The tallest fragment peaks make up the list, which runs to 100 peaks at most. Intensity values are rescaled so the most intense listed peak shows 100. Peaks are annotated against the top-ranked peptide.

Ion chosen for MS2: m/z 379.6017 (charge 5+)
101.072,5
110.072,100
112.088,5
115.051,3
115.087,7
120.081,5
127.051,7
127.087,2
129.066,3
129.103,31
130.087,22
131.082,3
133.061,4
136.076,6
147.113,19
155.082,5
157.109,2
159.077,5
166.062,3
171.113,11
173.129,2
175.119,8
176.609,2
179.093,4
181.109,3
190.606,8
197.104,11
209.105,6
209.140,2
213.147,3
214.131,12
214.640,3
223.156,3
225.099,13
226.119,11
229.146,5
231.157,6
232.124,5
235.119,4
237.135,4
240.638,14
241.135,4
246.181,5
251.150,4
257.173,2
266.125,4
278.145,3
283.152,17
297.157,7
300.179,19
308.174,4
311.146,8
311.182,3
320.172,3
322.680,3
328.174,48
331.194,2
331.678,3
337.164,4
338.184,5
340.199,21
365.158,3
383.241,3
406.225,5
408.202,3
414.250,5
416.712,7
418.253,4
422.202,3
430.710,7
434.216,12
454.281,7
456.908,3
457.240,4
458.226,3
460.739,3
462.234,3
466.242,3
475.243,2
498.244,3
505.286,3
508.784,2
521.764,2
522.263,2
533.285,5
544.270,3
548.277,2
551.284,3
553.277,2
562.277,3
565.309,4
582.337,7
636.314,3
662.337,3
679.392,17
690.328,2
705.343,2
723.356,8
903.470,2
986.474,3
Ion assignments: 101.072 -> imm(Q) | 110.072 -> imm(H) | 112.088 -> imm(R-NH3) | 129.066 -> GA internal | 129.103 -> y(1)-H2O | 130.087 -> y(1)-NH3 | 131.082 -> TG-CO internal | 147.113 -> y(1) | 159.077 -> TG internal | 181.109 -> AH-CO internal | 197.104 -> b(2)-NH3 | 209.105 -> AH internal | 209.140 -> HV-CO internal | 214.131 -> b(2) | 223.156 -> HL-CO internal | 225.099 -> SH internal | 226.119 -> PQ internal | 235.119 -> HP internal | 237.135 -> HV internal | 246.181 -> y(2) | 251.150 -> HL internal | 297.157 -> PQA internal | 300.179 -> a(3) | 308.174 -> AHV internal | 311.146 -> b(3)-NH3 | 320.172 -> SHL-H2O internal | 328.174 -> b(3) | 337.164 -> QAH internal | 338.184 -> SHL internal | 340.199 -> y(6)²⁺ | 383.241 -> y(3) | 408.202 -> b(4)-NH3 | 430.710 -> b(9)-H2O²⁺ | 434.216 -> HPQA internal | 454.281 -> y(4) | 456.908 -> y(13)³⁺ | 457.240 -> y(13)³⁺ iso1 | 475.243 -> HLSH internal | 508.784 -> y(9)²⁺ | 533.285 -> PQAHV internal | 565.309 -> y(5)-NH3 | 582.337 -> y(5) | 636.314 -> b(7)-H2O | 679.392 -> y(6) | 723.356 -> b(8)-H2O | 903.470 -> y(8)
Interpretation: RGNPTGASHLSHPQAHVK - 99%
Modified residues: none; Formula: C80H128N30O24; Theoretical neutral mass: 1892.9718 Da; Error: +0.2 ppm; Explained intensity: 68%; Cleavages seen: 11 of 17; From protein: C2H2 transcription factor RfeC (NCU05285, Q7S912); Location: 287-304

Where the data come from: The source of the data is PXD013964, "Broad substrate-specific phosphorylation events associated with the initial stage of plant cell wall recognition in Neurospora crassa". The sample is from Neurospora crassa. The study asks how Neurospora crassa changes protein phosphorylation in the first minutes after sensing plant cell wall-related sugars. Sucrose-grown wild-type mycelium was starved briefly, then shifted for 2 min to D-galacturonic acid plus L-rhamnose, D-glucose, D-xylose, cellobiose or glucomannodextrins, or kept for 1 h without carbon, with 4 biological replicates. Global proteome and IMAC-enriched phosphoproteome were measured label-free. Digestion was done with trypsin. The instrument was Q Exactive.